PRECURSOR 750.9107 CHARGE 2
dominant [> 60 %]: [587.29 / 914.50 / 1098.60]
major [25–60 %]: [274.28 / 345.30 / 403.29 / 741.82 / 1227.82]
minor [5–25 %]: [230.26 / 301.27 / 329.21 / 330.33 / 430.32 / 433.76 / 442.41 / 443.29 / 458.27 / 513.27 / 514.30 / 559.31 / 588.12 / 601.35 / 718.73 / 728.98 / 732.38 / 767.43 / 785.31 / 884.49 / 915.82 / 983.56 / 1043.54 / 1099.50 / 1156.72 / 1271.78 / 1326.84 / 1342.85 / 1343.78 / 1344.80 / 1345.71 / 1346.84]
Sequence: (+229.16)-DLEPTVVDEVR (confidence 0.99)
PTMs: a TMT 6/10/11-plex tag on the N-terminus
Monoisotopic mass: 1499.8034 Da
Backbone bonds with an ion: 9 of 10
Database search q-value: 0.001
Protein: Tubulin alpha chain (PAPYR_3322, A0ABQ8UMB2)
Organism: Paratrimastix pyriformis
Observed mass: 1499.807 Da
Peptide ends: one end was not made by the enzyme
Order taken from the database: P4-T5
Ions assigned: y2 (274.28) | b1 (345.30) | y3 (403.29) | a2 (430.32) | b2 (458.27) | y9-H2O²⁺ (513.27) | a3 (559.31) | b3 (587.29) | b3 iso1 (588.12) | precursor-H2O²⁺ (741.82) | b5-H2O (767.43) | b5 (785.31) | b6 (884.49) | y8 (914.50) | b7 (983.56) | y9 (1043.54) | b8 (1098.60) | b8 iso1 (1099.50) | y10 (1156.72) | b9 (1227.82) | b10 (1326.84)

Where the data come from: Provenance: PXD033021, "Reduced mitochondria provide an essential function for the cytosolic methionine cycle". The sample analysed here came from Paratrimastix pyriformis. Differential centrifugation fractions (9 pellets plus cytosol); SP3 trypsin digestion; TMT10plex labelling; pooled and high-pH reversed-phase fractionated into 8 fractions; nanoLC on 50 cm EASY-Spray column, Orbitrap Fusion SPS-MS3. Cleavage enzyme: trypsin. Spectra from Orbitrap Fusion, fragmentation method CID. Fragment tolerance: 0.5 m/z.